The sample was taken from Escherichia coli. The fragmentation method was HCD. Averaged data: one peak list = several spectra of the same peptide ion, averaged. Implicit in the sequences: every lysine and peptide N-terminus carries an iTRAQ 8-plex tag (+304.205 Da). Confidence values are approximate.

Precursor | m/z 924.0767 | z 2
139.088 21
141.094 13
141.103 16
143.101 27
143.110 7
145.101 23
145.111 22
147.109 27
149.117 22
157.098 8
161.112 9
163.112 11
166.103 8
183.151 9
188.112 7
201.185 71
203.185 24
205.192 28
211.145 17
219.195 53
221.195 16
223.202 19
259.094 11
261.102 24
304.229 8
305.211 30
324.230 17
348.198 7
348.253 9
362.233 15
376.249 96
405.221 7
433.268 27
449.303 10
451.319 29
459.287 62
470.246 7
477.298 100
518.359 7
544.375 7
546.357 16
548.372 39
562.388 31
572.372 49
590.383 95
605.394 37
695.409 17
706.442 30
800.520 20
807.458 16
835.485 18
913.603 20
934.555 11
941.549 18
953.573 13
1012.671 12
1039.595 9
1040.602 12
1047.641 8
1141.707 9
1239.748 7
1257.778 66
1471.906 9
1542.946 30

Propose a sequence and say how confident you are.
ATIPLLVETGPK 0.99

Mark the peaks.
183.151  int. IP-CO
211.145  int. IP
305.211  tag ion
324.230  int. IPL
348.253  a1
376.249  b1
449.303  a2
451.319  y1
459.287  b2-H2O
477.298  b2
548.372  y2
562.388  a3
572.372  b3-H2O
590.383  b3
605.394  y3
706.442  y4
800.520  b5
835.485  y5
913.603  b6
934.555  y6
1012.671  b7
1047.641  y7
1141.707  b8
1257.778  y9
1471.906  y11

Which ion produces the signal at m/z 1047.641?
The peak at m/z 1047.641 is the ion y7, which here means the last 7 residues (LVETGPK), charge 1+.